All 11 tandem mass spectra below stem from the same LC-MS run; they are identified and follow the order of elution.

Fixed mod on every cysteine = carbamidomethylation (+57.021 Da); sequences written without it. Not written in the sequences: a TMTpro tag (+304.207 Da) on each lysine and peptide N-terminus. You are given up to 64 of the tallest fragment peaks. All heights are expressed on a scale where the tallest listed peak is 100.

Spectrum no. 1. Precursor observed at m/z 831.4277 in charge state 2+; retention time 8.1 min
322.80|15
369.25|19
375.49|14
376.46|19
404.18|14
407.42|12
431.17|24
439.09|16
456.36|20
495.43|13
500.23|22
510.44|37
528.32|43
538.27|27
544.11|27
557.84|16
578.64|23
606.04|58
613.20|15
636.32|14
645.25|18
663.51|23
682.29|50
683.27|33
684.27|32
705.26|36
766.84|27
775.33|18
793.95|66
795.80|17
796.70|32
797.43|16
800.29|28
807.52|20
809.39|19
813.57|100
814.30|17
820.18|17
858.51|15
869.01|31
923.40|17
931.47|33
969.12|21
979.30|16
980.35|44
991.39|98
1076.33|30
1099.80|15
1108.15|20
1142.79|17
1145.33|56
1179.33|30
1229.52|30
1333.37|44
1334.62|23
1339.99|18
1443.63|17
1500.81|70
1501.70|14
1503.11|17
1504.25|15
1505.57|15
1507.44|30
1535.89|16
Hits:
1. QSDTEDGSSK (0.90)
Theoretical neutral mass: 1660.8401 Da
Taxon: Mus musculus
Peaks accounted for: {"538.27": "y2", "682.29": "y4", "797.43": "y5", "1229.52": "y9", "980.35": "b6"}

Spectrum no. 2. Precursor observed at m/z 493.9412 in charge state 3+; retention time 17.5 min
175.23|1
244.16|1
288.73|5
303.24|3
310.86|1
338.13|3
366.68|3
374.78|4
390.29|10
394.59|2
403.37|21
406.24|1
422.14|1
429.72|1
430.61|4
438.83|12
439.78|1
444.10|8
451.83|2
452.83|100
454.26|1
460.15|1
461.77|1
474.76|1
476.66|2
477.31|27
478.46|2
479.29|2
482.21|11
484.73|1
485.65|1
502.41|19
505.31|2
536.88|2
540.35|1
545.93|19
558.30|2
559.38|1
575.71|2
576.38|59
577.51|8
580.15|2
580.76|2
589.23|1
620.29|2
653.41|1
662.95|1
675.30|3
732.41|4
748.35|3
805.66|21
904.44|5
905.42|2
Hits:
1. TVDQGVVSSQR (0.99)
Theoretical neutral mass: 1478.8014 Da
Taxon: Mus musculus
Peaks accounted for: {"303.24": "y2", "390.29": "y3", "477.31": "y4", "576.38": "y5", "288.73": "y5^2", "675.30": "y6", "338.13": "y6^2", "732.41": "y7", "366.68": "y7^2", "620.29": "b3", "748.35": "b4", "374.78": "b4^2", "805.66": "b5", "403.37": "b5^2", "904.44": "b6", "452.83": "b6^2", "502.41": "b7^2", "545.93": "b8^2", "444.10": "b6-18^2", "536.88": "b8-18^2", "478.46": "y4 13C", "577.51": "y5 13C", "905.42": "b6 13C"}

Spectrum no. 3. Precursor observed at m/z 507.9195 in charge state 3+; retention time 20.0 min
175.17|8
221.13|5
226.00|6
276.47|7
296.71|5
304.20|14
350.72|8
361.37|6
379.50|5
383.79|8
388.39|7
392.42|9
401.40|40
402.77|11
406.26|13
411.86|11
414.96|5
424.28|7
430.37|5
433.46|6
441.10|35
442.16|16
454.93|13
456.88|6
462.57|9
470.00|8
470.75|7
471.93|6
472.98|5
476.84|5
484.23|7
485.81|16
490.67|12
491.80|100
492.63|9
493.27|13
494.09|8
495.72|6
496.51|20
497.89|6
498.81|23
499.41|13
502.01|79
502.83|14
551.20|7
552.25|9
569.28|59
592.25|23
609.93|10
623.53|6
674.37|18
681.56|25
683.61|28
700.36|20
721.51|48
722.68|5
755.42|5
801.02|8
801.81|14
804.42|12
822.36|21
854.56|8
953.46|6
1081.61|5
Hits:
1. TWETMQHER (0.99)
Theoretical neutral mass: 1520.7367 Da
Taxon: Mus musculus
Peaks accounted for: {"175.17": "y1", "304.20": "y2", "441.10": "y3", "221.13": "y3^2", "569.28": "y4", "700.36": "y5", "350.72": "y5^2", "401.40": "y6^2", "406.26": "b1", "592.25": "b2", "721.51": "b3", "822.36": "b4", "411.86": "b4^2", "953.46": "b5", "1081.61": "b6", "609.93": "b7^2", "674.37": "b8^2", "424.28": "y3-17", "552.25": "y4-17", "392.42": "y6-18^2", "456.88": "y7-18^2", "804.42": "b4-18", "402.77": "b4-18^2", "502.01": "prec-18^3", "722.68": "b3 13C"}

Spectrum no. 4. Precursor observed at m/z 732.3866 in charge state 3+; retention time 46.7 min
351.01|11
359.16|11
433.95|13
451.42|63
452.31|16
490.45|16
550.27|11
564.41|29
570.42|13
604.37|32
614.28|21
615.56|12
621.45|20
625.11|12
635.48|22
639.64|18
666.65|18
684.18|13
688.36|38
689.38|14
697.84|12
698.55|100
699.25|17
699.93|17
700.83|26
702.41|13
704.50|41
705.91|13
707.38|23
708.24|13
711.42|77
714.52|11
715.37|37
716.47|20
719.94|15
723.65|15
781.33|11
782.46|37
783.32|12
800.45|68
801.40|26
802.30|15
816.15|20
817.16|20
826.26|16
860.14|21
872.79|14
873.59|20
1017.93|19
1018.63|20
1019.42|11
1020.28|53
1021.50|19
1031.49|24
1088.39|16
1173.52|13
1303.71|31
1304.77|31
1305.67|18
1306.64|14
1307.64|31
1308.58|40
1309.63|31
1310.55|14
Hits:
1. AGHMVPSDQGEM[Oxidation]ALK (0.99)
Theoretical neutral mass: 2194.1372 Da
Taxon: Mus musculus
Peaks accounted for: {"451.42": "y1", "564.41": "y2", "635.48": "y3", "782.46": "y4", "698.55": "y10^2", "570.42": "b3", "800.45": "b5", "550.27": "b8^2", "614.28": "b9^2", "707.38": "b11^2", "781.33": "b12^2", "452.31": "y1 13C", "783.32": "y4 13C", "801.40": "b5 13C"}

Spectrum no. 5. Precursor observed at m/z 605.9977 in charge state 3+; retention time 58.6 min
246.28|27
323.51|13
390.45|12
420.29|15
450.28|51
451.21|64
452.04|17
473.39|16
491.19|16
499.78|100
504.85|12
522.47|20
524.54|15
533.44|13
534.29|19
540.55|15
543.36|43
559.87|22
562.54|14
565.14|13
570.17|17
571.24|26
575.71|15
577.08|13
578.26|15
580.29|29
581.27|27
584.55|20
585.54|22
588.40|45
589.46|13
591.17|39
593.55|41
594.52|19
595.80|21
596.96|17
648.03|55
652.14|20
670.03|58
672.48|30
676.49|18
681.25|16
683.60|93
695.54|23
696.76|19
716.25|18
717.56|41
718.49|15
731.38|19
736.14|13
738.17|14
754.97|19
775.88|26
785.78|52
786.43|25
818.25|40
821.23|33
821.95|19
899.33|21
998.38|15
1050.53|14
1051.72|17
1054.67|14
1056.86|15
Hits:
1. ASPPLEVSEEQVAR (0.90)
Theoretical neutral mass: 1814.9699 Da
Taxon: Mus musculus
Peaks accounted for: {"731.38": "y6", "818.25": "y7", "580.29": "y10^2", "899.33": "b6", "998.38": "b7", "499.78": "b7^2", "543.36": "b8^2", "672.48": "b10^2", "785.78": "b12^2", "821.23": "b13^2", "450.28": "b6^2 or y8-18^2"}

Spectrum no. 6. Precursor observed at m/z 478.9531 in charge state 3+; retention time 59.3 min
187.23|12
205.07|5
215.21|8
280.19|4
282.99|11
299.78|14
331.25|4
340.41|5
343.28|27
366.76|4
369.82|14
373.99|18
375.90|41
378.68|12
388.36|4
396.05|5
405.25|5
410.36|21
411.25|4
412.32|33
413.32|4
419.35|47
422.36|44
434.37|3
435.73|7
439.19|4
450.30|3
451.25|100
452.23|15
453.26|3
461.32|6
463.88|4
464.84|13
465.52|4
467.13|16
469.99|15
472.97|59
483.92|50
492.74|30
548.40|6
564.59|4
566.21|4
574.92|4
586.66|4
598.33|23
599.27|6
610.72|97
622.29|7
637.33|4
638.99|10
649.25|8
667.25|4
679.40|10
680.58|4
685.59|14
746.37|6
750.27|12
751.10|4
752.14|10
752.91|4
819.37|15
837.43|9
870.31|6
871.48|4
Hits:
1. SSSIASFK (0.98)
Theoretical neutral mass: 1433.8375 Da
Taxon: Mus musculus
Peaks accounted for: {"451.25": "y1", "598.33": "y2", "299.78": "y2^2", "685.59": "y3", "343.28": "y3^2", "378.68": "y4^2", "566.21": "b3", "679.40": "b4", "750.27": "b5", "375.90": "b5^2", "837.43": "b6", "419.35": "b6^2", "492.74": "b7^2", "369.82": "y4-18^2", "819.37": "b6-18", "410.36": "b6-18^2", "483.92": "b7-18^2", "472.97": "prec-18^3", "452.23": "y1 13C", "599.27": "y2 13C", "680.58": "b4 13C", "751.10": "b5 13C"}

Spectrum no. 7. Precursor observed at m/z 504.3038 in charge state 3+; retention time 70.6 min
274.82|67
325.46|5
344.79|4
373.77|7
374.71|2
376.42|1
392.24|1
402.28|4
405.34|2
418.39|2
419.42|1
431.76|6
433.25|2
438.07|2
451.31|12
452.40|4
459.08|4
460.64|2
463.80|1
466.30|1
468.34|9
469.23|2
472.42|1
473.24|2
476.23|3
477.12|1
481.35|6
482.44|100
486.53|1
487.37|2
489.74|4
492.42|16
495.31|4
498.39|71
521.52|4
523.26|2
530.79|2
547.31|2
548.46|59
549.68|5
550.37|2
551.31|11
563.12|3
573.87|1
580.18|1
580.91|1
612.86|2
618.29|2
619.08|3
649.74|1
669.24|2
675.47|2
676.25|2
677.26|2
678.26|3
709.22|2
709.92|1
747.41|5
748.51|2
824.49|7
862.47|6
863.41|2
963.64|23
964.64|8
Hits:
1. LSLEDTPK (0.99)
Theoretical neutral mass: 1509.8900 Da
Taxon: Mus musculus
Peaks accounted for: {"451.31": "y1", "548.46": "y2", "274.82": "y2^2", "547.31": "y7^2", "418.39": "b1", "747.41": "b4", "862.47": "b5", "431.76": "b5^2", "963.64": "b6", "482.44": "b6^2", "473.24": "b6-18^2", "498.39": "prec-18^3", "452.40": "y1 13C", "748.51": "b4 13C", "863.41": "b5 13C", "964.64": "b6 13C"}

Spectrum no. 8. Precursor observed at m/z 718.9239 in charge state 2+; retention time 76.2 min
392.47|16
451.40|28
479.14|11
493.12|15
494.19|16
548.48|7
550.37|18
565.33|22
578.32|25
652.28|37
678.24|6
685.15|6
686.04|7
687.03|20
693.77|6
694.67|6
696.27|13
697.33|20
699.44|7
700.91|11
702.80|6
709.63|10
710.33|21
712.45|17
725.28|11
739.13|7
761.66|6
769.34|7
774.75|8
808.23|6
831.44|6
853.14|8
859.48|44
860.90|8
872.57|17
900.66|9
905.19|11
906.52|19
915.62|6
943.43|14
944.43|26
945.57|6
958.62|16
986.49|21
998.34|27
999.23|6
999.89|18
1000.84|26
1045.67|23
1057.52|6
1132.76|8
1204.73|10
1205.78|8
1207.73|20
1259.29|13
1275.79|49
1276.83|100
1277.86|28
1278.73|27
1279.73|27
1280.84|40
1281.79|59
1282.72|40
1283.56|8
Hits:
1. LFSGYNK (0.90)
Theoretical neutral mass: 1435.8320 Da
Taxon: Mus musculus
Peaks accounted for: {"451.40": "y1", "652.28": "b3", "986.49": "b6", "565.33": "y2 or b2", "872.57": "y5 or b5"}

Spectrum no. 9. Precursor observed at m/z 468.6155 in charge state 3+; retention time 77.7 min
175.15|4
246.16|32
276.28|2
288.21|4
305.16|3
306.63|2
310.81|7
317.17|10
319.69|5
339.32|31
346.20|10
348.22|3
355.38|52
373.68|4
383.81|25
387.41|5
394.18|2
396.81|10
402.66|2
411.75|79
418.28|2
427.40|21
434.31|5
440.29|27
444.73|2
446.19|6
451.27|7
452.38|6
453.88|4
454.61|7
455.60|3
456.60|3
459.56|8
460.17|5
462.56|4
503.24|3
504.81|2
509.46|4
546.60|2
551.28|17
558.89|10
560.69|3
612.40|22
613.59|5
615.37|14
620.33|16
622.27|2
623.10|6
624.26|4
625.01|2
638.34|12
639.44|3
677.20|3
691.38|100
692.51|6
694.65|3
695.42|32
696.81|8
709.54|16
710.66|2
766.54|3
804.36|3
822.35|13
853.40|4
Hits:
1. FVSGPPQVIR (0.99)
Theoretical neutral mass: 1402.8257 Da
Taxon: Mus musculus
Peaks accounted for: {"175.15": "y1", "288.21": "y2", "387.41": "y3", "612.40": "y5", "709.54": "y6", "355.38": "y6^2", "766.54": "y7", "383.81": "y7^2", "853.40": "y8", "427.40": "y8^2", "551.28": "b2", "638.34": "b3", "695.42": "b4", "396.81": "b5^2", "558.89": "b8^2", "615.37": "b9^2", "620.33": "b3-18", "613.59": "y5 13C", "639.44": "b3 13C", "710.66": "y6 13C"}

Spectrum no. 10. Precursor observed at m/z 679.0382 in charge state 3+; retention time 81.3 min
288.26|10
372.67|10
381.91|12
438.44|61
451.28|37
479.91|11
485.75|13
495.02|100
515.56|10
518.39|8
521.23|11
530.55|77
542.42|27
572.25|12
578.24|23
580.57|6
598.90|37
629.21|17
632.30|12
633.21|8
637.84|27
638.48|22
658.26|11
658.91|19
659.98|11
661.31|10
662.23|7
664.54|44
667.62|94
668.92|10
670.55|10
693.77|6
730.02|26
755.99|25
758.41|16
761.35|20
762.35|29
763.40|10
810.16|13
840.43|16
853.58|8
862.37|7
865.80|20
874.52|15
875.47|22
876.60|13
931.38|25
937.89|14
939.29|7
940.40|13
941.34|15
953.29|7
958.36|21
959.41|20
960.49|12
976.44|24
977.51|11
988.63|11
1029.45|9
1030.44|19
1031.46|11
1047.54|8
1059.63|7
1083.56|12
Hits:
1. NETIILANTENTELR (0.99)
Theoretical neutral mass: 2034.0918 Da
Taxon: Mus musculus
Peaks accounted for: {"288.26": "y2", "518.39": "y4", "632.30": "y5", "761.35": "y6", "862.37": "y7", "976.44": "y8", "1047.54": "y9", "762.35": "b4", "875.47": "b5", "438.44": "b5^2", "988.63": "b6", "495.02": "b6^2", "1059.63": "b7", "530.55": "b7^2", "810.16": "b12^2", "874.52": "b13^2", "637.84": "b9^2 or y11^2", "763.40": "b4 13C", "876.60": "b5 13C", "977.51": "y8 13C"}

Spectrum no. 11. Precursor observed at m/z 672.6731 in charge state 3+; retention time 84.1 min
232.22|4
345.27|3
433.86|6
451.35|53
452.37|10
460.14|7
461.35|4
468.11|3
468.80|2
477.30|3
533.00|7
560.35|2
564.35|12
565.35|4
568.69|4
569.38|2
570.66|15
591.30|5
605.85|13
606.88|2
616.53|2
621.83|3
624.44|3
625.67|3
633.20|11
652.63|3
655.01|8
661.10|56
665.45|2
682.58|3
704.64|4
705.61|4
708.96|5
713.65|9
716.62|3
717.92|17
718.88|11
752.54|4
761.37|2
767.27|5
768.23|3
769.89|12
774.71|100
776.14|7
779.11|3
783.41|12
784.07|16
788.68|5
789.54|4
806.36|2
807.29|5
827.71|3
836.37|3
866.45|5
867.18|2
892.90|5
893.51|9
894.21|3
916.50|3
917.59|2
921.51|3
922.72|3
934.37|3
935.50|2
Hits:
1. DSFIVSEGANTMDIGR (0.90)
Theoretical neutral mass: 2014.9954 Da
Taxon: Mus musculus
Peaks accounted for: {"345.27": "y3", "460.14": "y4", "591.30": "y5", "806.36": "y7", "934.37": "y9", "767.27": "b4", "866.45": "b5", "570.66": "b8^2", "605.85": "b9^2", "713.65": "b11^2", "769.89": "b12-18^2", "768.23": "b4 13C"}

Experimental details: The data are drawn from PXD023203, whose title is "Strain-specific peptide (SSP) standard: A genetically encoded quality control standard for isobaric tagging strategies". The sample was sourced from Mus musculus. Conditions of this sample: material: liver; mixed channels: liver from 8 mouse strains (129S1/SvImJ, A/J, C57BL/6J, CAST/EiJ, NOD/ShiLtJ, NZO/HlLtJ, PWK/PhJ, WSB/EiJ). Protease for the digest: trypsin. Fragmentation was carried out by CID, with Orbitrap Eclipse as the instrument. Fragments were measured at unit resolution, so match them within 0.5 m/z.